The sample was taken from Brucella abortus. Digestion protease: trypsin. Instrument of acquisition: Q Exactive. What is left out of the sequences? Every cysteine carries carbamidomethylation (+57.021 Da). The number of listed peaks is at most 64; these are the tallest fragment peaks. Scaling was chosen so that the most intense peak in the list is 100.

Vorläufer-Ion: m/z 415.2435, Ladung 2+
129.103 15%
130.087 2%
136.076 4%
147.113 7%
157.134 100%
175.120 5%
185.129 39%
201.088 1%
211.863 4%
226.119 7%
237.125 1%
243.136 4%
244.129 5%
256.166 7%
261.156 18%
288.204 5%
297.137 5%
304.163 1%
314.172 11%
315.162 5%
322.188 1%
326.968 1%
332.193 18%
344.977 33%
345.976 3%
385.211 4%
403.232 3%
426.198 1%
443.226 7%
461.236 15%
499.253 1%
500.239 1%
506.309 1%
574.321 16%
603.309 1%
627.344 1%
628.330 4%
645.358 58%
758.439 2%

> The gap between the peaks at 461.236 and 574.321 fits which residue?
Gap of 113.085 observed, consistent with residue mass 113.084 for leucine or isoleucine (L/I).

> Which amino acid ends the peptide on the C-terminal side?
Lysine (K).

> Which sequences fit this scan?
AIALEANK
Match confidence: very strong, 99%

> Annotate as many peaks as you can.
147.113  y1
261.156  y2
332.193  y3
461.236  y4
574.321  y5
645.358  y6
758.439  y7
185.129  b2
256.166  b3
129.103  y1-H2O
130.087  y1-NH3
244.129  y2-NH3
443.226  y4-H2O
627.344  y6-H2O
628.330  y6-NH3
157.134  a2
201.088  int EA
243.136  int LE
314.172  int ALE
385.211  int ALEA
Further peaks fit a co-eluting peptide: HAILAHEADLR, charge 3, m/z 415.90; its peaks: y1 175.120, y2 288.204, b3 322.188, y3 403.232, b5 506.309, y5 603.309